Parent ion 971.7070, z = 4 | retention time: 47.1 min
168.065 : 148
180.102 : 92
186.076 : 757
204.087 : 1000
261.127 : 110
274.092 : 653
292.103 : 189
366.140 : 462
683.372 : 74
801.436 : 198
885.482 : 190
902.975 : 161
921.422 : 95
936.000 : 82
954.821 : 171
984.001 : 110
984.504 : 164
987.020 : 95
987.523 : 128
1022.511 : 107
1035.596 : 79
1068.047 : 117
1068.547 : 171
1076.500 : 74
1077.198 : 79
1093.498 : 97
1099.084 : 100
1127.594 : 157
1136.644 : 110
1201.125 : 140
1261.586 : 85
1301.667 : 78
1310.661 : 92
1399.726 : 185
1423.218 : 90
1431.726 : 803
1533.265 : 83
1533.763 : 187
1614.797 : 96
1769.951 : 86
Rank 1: not identified
Precursor neutral mass: 3882.799 Da

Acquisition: Sample organism: Homo sapiens. Protein digestion was performed with trypsin. Data were collected with HCD fragmentation on Orbitrap Fusion Lumos.